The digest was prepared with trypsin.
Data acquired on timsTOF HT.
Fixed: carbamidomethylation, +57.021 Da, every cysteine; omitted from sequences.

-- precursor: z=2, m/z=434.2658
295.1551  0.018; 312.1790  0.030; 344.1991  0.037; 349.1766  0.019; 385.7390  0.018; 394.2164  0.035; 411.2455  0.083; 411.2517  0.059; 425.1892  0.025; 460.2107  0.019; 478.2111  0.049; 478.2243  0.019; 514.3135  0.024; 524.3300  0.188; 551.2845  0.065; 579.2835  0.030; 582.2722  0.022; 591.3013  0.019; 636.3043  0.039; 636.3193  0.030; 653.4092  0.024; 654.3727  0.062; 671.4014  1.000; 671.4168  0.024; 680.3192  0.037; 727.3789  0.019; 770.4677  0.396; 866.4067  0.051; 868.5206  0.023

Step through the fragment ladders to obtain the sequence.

The precursor has m/z 434.2658 and charge 2+, which gives a neutral mass of 866.517 Da.

y series, read from the C-terminus, beginning at water plus a proton (19.018):
y2 312.1790: +293.1612 = maybe H + R; order not shown
y3 411.2455: +99.0665 = V
y4 524.3300: +113.0845 = L/I
y5 671.4014: +147.0714 = F
y6 770.4677: +99.0663 = V
Remaining mass between the last y ion and MH+: 97.06 = P

Result: PVFLV[293.1612 Da], incomplete where a mass is shown. L stands for leucine or isoleucine, which have the same mass.

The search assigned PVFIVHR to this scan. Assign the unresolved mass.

The gap of 293.1612 is HR, calculated 293.160.
Calculated mass 866.513 Da; observed 866.517 Da.

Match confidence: near certain
Matched peaks: y2 = 312.1790 | y3 = 411.2455 | y4 = 524.3300 | y5 = 671.4014 | y6 = 770.4677 | y6^2 = 385.7390 | b3 = 344.1991 | y2-NH3 = 295.1551 | y3-NH3 = 394.2164 | y5-NH3 = 654.3727